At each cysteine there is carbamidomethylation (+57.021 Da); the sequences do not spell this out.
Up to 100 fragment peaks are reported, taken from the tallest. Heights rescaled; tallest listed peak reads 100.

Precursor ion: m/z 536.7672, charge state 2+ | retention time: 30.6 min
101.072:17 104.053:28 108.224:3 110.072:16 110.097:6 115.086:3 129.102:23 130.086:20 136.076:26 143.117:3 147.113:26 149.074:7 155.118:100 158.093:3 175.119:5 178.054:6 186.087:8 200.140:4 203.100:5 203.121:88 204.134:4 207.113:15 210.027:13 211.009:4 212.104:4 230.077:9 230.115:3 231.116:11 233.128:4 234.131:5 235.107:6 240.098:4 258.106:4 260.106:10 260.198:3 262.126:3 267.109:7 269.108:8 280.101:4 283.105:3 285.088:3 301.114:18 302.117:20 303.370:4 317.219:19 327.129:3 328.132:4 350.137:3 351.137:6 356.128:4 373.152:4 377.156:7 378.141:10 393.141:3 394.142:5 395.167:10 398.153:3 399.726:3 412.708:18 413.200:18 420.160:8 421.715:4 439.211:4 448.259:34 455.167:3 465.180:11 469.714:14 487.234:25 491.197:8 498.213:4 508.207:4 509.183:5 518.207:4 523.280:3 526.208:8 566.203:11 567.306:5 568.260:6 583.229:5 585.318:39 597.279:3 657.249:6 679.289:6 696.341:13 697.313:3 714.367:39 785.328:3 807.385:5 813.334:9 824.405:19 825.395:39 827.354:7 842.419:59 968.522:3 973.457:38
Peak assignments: 147.113 y1 +K | 260.198 y2 +L | 317.219 y3 +G | 448.259 y4 +M | 585.318 y5 +H | 714.367 y6 +E | 842.419 y7 +Q | 421.715 y7^2 | 973.457 y8 +M | 487.234 y8^2 | 231.116 b2 +VM | 813.334 b7 | 129.102 y1-H2O | 130.086 y1-NH3 | 824.405 y7-H2O | 825.395 y7-NH3 | 412.708 y7-H2O^2 | 413.200 y7-NH3^2 | 203.121 a2 | 260.106 internal-MQ | 267.109 internal-EH | 269.108 internal-HM | 377.156 internal-QEH-H2O | 395.167 internal-QEH | 439.211 internal-HMGL | 526.208 internal-MQEH | 101.072 imm Q | 104.053 imm M | 110.072 imm H
Proposed peptides:
- VMQEHMGLK, 0.99
Elemental formula: C45H77N13O13S2
Calculated monoisotopic mass: 1071.5205 Da
Explained intensity: 57%
Bond coverage: 8 of 8
Residues the ladder does not order: none

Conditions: The digestion used trypsin. The peptide ions were fragmented by HCD; the mass spectrometer was Q Exactive.